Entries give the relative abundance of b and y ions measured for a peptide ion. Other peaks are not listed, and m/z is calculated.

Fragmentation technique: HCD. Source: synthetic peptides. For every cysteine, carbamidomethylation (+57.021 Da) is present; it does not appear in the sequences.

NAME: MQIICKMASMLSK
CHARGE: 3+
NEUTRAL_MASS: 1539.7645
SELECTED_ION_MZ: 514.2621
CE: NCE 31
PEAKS
147.113/230 <y1>;234.145/310 <y2>;260.106/770 <b2>;
347.229/110 <y3>;373.190/180 <b3>;448.241/70 <y8++>;
478.269/70 <y4>;486.274/90 <b4>;528.256/630 <y9++>;
565.301/250 <y5>;584.798/540 <y10++>;636.339/450 <y6>;
641.340/1000 <y11++>;654.321/20 <b11++>;705.369/340 <y12++>;
767.379/450 <y7>;774.400/40 <b6>;895.474/250 <y8>;
1055.505/350 <y9>;1168.589/80 <y10>
//

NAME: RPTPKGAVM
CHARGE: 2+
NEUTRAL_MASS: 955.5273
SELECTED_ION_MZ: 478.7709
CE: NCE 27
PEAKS
150.058/190 <y1>;249.127/280 <y2>;254.161/160 <b2>;
319.193/40 <b6++>;354.711/340 <b7++>;355.209/340 <b3>;
404.245/1000 <b8++>;580.357/320 <b5>;602.333/80 <y6>;
637.378/130 <b6>;708.415/390 <b7>;800.433/80 <y8>
//

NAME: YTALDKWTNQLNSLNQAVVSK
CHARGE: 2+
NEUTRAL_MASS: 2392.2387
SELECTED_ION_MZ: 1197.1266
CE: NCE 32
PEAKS
147.113/197 <y1>;234.145/885 <y2>;265.118/344 <b2>;
333.213/1000 <y3>;336.155/508 <b3>;432.282/574 <y4>;
449.239/180 <b4>;503.319/459 <y5>;564.266/508 <b5>;
611.299/66 <b10++>;631.377/213 <y6>;692.361/279 <b6>;
745.420/492 <y7>;768.378/148 <b13++>;851.450/115 <y15++>;
858.504/213 <y8>;878.441/688 <b7>;881.942/49 <b15++>;
915.497/229 <y16++>;945.536/295 <y9>;945.971/197 <b16++>;
979.488/279 <b8>;981.489/197 <b17++>;1029.553/82 <y18++>;
1059.579/410 <y10>;1065.071/66 <y19++>;1093.531/148 <b9>;
1115.595/66 <y20++>;1172.663/328 <y11>;1221.590/180 <b10>;
1300.722/148 <y12>;1334.674/197 <b11>;1414.765/246 <y13>;
1448.717/98 <b12>;1515.812/410 <y14>;1535.749/66 <b13>;
1648.833/82 <b14>;1701.892/295 <y15>;1762.876/33 <b15>;
1945.014/49 <y17>
//

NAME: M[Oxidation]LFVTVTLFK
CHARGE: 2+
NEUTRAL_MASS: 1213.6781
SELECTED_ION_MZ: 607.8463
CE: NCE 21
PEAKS
147.113/48 <y1>;261.127/714 <b2>;294.181/71 <y2>;
407.265/24 <y3>;408.195/428 <b3>;507.264/143 <b4>;
508.313/71 <y4>;708.429/428 <y6>;807.497/595 <y7>;
954.566/1000 <y8>;1067.650/48 <y9>
//

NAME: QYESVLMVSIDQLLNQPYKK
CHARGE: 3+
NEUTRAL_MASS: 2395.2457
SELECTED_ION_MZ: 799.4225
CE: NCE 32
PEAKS
147.113/340 <y1>;268.166/80 <y4++>;275.208/240 <y2>;
292.129/250 <b2>;389.216/270 <y6++>;421.172/180 <b3>;
535.324/1000 <y4>;623.843/170 <y10++>;663.382/160 <y5>;
680.385/190 <y11++>;720.356/100 <b6>;723.901/530 <y12++>;
773.435/410 <y13++>;777.425/620 <y6>;838.956/470 <y14++>;
890.509/810 <y7>;895.498/690 <y15++>;945.032/140 <y16++>;
950.465/70 <b8>;988.548/160 <y17++>;1003.594/400 <y8>;
1053.069/140 <y18++>;1131.652/270 <y9>;1246.679/640 <y10>;
1359.763/270 <y11>;1446.795/500 <y12>;1545.864/260 <y13>
//

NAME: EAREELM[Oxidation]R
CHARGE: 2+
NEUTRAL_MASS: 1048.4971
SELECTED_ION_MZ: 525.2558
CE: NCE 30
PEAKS
175.119/400 <y1>;322.154/110 <y2>;357.188/70 <b3>;
435.238/200 <y3>;438.200/30 <b7++>;460.735/1000 <y7++>;
486.231/110 <b4>;564.281/110 <y4>;615.273/170 <b5>;
693.324/100 <y5>;728.357/170 <b6>;875.393/170 <b7>
//

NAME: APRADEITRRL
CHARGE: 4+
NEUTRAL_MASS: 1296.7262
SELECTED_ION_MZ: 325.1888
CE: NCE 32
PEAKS
132.102/60 <y1>;169.097/10 <b2>;222.656/10 <y3++>;
273.180/200 <y4++>;288.203/30 <y2>;325.198/50 <b3>;
329.722/220 <y5++>;377.219/170 <y9+++>;394.243/330 <y6++>;
409.570/1000 <y10+++>;451.756/50 <y7++>;487.275/170 <y8++>
//